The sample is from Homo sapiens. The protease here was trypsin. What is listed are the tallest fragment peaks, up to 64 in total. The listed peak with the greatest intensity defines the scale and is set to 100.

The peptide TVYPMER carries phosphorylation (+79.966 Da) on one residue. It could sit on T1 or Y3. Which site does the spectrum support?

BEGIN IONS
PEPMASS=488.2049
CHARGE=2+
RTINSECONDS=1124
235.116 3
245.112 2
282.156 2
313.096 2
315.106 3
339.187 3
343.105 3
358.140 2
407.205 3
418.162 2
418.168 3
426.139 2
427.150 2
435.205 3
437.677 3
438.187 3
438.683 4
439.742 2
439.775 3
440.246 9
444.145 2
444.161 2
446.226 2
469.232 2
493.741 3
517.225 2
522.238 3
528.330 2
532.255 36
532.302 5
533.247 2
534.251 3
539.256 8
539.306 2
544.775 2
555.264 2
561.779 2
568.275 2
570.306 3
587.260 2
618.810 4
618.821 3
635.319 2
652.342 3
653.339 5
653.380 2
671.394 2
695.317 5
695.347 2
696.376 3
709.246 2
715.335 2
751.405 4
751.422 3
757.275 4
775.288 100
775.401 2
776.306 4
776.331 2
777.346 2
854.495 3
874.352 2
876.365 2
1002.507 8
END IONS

The site that agrees with y6^2 at 437.677, y5 at 775.288 and y6 at 874.352 is Y3 and not T1. With the modification at Y3, the peptide reads TVY(ph)PMER.

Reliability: 98%
Assignments: int VY(ph) = 343.105 | y3-17 = 418.168 | b3-18 = 426.139 | y3 = 435.205 | y6^2 = 437.677 | b3 = 444.161 | y4 = 532.255 | y5-18 = 757.275 | y5 = 775.288 | y6 = 874.352